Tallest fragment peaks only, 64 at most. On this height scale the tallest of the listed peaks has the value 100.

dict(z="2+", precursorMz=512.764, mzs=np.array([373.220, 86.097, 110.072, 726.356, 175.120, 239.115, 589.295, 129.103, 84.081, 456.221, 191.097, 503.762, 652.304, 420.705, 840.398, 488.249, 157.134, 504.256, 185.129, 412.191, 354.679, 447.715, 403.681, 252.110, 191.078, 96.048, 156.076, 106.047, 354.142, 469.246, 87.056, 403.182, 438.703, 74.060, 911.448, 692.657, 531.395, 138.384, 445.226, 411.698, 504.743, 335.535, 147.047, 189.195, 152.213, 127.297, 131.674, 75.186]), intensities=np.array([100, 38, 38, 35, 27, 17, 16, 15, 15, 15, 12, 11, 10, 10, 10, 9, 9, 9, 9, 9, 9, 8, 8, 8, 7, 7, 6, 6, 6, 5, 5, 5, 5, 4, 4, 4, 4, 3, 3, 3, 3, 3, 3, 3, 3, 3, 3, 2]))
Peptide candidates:
1. IANHTDPTR, confident
Explained intensity: 73% | Bond coverage: 7 of 8 | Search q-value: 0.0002 | Source protein: Glycosyl hydrolase-like 10 domain-containing protein (SRIMR7_33665, A0ABY3Z9X0) | Position in protein: 142-150 | Organism: Streptomyces rimosus | Observed mass: 1023.513 Da
Assigned peaks: y3 373.220, imm. L/I 86.097, imm. H 110.072, y6 726.356, y1 175.120, int. HT 239.115, y5 589.295, y8 2+ 456.221, precursor-H2O 2+ 503.762, b6 652.304, y7 2+ 420.705, y7 840.398, y4 488.249, a2 157.134, b2 185.129, y7-NH3 2+ 412.191, y6-H2O 2+ 354.679, int. NH 252.110, int. HTD 354.142, imm. N 87.056, imm. T 74.060, y7-H2O 2+ 411.698

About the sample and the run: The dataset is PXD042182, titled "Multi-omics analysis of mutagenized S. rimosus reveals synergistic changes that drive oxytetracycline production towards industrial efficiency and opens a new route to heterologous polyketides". Sample origin: Streptomyces rimosus subsp. rimosus. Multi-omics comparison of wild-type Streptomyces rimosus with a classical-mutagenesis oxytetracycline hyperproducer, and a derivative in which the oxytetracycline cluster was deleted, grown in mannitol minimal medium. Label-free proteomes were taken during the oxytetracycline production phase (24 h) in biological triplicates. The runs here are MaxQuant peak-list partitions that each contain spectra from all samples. Experimental condition: material: cells. Proteolysis: trypsin. The mass spectrometer was Q Exactive HF. Where isotope peaks gave a fragment's charge, it was converted to its singly charged m/z.